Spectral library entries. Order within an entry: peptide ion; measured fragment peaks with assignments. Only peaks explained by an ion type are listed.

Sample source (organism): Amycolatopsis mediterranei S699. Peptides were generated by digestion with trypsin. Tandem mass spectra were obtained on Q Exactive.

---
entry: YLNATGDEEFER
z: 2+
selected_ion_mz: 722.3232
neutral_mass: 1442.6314
mz_values: [136.075, 158.092, 175.119, 186.087, 228.134, 249.159, 277.154, 287.135, 304.164, 391.197, 451.232, 462.235, 580.272, 709.314, 824.337, 881.362, 982.408, 1053.446, 1167.487, 1280.572]
intensity_values: [99, 13, 19, 12, 10, 100, 35, 3, 3, 22, 4, 3, 12, 31, 8, 56, 60, 36, 72, 4]
assignment: ["immonium Y", "y1-NH3", "y1", "internal NA", "internal LN", "a2", "b2", "y2-NH3", "y2", "b3", "y3", "b4", "y4", "y5", "y6", "y7", "y8", "y9", "y10", "y11"]
Posterior probability: 0.99

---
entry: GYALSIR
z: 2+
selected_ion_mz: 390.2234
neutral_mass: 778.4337
mz_values: [86.097, 136.076, 175.119, 193.097, 221.091, 292.128, 375.232, 488.320, 559.355]
intensity_values: [100, 30, 27, 68, 15, 3, 14, 21, 42]
assignment: ["immonium L/I", "immonium Y", "y1", "a2", "b2", "b3", "y3", "y4", "y5"]
Posterior probability: 0.95

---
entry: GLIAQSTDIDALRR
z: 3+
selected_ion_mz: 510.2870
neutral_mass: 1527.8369
mz_values: [143.118, 157.133, 171.113, 175.119, 185.129, 200.103, 258.174, 284.195, 372.229, 480.266, 515.343, 523.782, 578.806, 579.301, 587.812, 613.338, 614.329, 614.821, 623.330, 679.872, 743.450, 1029.532]
intensity_values: [35, 10, 13, 19, 8, 7, 8, 12, 22, 5, 11, 24, 9, 18, 19, 4, 8, 4, 100, 38, 3, 4]
assignment: ["a2", "internal IA-CO", "b2", "y1", "internal IA", "internal AQ", "y4++", "b3", "y6++", "y8++", "y4", "y9++", "y10-H2O++", "y10-NH3++", "y10++", "y5-NH3", "y11-H2O++", "y11-NH3++", "y11++", "y12++", "y6", "y9-NH3"]
Posterior probability: 0.99

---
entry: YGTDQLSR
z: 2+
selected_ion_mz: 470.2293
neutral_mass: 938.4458
mz_values: [74.060, 84.045, 86.097, 101.071, 136.075, 159.076, 175.119, 193.097, 221.092, 262.150, 375.235, 379.692, 486.268, 503.294, 618.319, 719.367, 758.376, 776.388]
intensity_values: [16, 7, 41, 4, 100, 4, 13, 8, 16, 10, 13, 13, 6, 21, 22, 19, 9, 43]
assignment: ["immonium T", "immonium Q-NH3", "immonium L/I", "immonium Q", "immonium Y", "internal GT", "y1", "a2", "b2", "y2", "y3", "y7-H2O++", "y4-NH3", "y4", "y5", "y6", "y7-H2O", "y7"]
Posterior probability: 0.99

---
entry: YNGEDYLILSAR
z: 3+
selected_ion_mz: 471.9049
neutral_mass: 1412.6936
mz_values: [136.075, 158.092, 175.119, 199.180, 227.175, 229.129, 246.155, 278.114, 302.098, 316.161, 333.187, 335.136, 416.140, 428.258, 429.249, 446.271, 559.354, 562.180, 579.202, 672.437, 725.240, 742.267]
intensity_values: [51, 7, 26, 11, 6, 3, 7, 3, 3, 9, 51, 2, 8, 3, 3, 100, 58, 9, 10, 6, 3, 2]
assignment: ["immonium Y", "y1-NH3", "y1", "internal LI-CO", "internal LI", "y2-NH3", "y2", "b2", "internal GED", "y3-NH3", "y3", "b3", "internal NGED", "y4-H2O", "y4-NH3", "y4", "y5", "b5-NH3", "b5", "y6", "b6-NH3", "b6"]
Posterior probability: 0.99